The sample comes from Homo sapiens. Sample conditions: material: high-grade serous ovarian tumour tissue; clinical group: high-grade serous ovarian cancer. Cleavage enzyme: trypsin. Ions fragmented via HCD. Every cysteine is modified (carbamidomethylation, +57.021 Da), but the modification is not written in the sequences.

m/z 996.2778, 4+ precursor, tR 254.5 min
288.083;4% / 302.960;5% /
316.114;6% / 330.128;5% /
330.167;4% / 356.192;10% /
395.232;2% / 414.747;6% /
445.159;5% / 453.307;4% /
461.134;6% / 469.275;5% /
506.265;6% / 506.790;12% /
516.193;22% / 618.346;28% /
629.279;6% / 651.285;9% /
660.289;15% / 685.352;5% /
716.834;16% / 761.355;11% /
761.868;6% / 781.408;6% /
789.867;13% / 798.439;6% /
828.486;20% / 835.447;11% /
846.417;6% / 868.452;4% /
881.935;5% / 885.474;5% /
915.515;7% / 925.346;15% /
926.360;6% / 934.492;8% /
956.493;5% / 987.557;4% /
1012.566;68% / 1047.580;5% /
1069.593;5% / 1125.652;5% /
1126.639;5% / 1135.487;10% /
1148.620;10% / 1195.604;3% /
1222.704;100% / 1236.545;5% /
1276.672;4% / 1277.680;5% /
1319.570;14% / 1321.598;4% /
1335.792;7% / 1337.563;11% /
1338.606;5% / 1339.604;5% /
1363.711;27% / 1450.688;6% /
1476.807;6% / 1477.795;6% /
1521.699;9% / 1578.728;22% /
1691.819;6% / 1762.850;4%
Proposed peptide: [Carbamyl]-MNGDMPHVPITTLAGIASLTDLLNQLPLPSPLPATTTK [fairly high, 90%]
Modifications: carbamylation on the N-terminus; Elemental formula: C176H293N45O55S2; Precursor error: -3.4 ppm; Source protein: Nipped-B-like protein (NIPBL, Q6KC79); Residues: 1-38; Observed mass: 3981.082 Da; Order taken from the database: M1-I10, T12-L13, S18-Q25, P31-L32, P33-K38
Annotation: 1222.704 is y12, 1012.566 is y10, 618.346 is y6, 1578.728 is b15, 828.486 is y8, 716.834 is b13-H2O^2, 660.289 is b12-H2O^2, 1319.570 is b12-H2O, 789.867 is b15^2, 506.790 is y10^2, 761.355 is b14^2, 1135.487 is b10, 356.192 is int. LNQ, 1521.699 is b14, 1335.792 is y13, 915.515 is y9, 414.747 is y8^2, 846.417 is b16^2, 1691.819 is b16, 1450.688 is b13, 469.275 is int. LLNQ, 1236.545 is b11, 1125.652 is y11, 881.935 is b17^2, 1762.850 is b17, 330.167 is int. LTD, 395.232 is int. PLPS